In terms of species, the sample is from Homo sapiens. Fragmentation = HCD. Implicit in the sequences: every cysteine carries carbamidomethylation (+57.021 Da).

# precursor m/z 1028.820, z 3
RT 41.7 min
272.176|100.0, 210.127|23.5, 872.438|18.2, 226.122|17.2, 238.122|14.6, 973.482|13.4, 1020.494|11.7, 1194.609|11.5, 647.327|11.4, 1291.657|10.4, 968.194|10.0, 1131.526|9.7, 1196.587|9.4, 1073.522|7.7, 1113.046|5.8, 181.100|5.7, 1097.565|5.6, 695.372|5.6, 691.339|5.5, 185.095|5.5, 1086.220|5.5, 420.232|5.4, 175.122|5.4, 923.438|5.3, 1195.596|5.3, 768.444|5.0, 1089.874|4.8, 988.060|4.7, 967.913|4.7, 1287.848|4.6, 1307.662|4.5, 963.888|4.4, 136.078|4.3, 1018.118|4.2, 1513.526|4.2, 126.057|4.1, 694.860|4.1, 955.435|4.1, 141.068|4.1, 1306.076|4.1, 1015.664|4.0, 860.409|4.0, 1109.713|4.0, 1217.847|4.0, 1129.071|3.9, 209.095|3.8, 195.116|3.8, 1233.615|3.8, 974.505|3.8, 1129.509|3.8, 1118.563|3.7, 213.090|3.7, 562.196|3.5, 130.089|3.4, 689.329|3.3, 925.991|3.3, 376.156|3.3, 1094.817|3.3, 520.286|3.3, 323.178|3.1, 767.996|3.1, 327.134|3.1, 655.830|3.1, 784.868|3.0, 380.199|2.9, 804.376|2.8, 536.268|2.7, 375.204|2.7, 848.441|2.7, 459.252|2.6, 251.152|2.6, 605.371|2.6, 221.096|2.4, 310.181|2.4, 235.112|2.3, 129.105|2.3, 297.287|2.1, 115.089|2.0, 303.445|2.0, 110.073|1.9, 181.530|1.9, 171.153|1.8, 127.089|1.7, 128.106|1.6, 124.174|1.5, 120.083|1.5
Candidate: PQPPPQGPDGGGLPDGGDGPPPPQPQPYDPR - very likely, 90%
Modified residues: none; Matched intensity: 42%; Cleavages seen: 11 of 30; Source protein: Protein LRATD2 (LRATD2, Q96KN1); Location: 47-77; Species: Homo sapiens; Neutral mass: 3083.438 Da; Order not shown by the fragments: P1-Q2, P5-G19, P23-Q24, P25-Q26, P27-D29
Fragment assignments: imm(Y) at 136.078, y1 at 175.122, b2-NH3 at 209.095, b2 at 226.122, y2 at 272.176, b3 at 323.178, int GPDG at 327.134, int PYD at 376.156, int PPQG at 380.199, b4 at 420.232, y5 at 647.327, y12^2 at 694.860, y7 at 872.438, y20-NH3^2 at 1020.494, y9 at 1097.565, y10 at 1194.609, y11 at 1291.657